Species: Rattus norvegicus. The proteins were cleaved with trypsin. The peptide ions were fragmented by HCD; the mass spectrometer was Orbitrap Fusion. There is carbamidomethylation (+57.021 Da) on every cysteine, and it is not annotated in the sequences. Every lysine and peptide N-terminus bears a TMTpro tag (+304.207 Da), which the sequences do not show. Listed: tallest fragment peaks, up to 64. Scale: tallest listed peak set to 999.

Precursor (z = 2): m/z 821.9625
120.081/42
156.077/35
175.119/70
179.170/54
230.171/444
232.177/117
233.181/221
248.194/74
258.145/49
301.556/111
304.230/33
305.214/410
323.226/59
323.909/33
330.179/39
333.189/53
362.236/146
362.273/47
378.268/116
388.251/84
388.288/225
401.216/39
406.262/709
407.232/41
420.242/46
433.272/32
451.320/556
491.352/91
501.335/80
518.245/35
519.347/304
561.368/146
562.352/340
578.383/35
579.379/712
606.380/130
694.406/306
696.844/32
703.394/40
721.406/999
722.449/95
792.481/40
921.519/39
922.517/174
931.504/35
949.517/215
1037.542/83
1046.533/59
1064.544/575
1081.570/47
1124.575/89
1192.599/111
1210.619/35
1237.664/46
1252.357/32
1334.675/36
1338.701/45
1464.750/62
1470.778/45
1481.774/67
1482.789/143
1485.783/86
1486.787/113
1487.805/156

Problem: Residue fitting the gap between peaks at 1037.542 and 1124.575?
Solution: The spacing of 87.033 matches serine (S), whose residue mass is 87.032.

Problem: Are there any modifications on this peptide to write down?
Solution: No reportable modification.

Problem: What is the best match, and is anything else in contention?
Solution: TLSDVEDQK
Confidence in the match: confident

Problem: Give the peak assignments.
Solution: tag ion at 305.21, a1 at 378.27, b1 at 406.26, y1 at 451.32, a2 at 491.35, b2-H2O at 501.34, b2 at 519.35, y2-H2O at 561.37, y2-NH3 at 562.35, a3 at 578.38, y2 at 579.38, b3 at 606.38, y3 at 694.41, b4-H2O at 703.39, b4 at 721.41, a6 at 921.52, y5 at 922.52, b6-H2O at 931.50, b6 at 949.52, y6 at 1037.54, b7-H2O at 1046.53, b7 at 1064.54, y7 at 1124.58, b8 at 1192.60, y8 at 1237.66

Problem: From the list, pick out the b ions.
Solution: b1, b2, b3, b4, b6, b7 and b8.

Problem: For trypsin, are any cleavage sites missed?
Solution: Zero missed sites.

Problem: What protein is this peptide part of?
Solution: E3 ubiquitin-protein ligase UBR4 (Ubr4, Q2TL32), residues 166 to 174 (shared; other genes: 1).

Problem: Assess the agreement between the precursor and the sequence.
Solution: The error is +2.1 ppm relative to the theoretical m/z of 821.9608.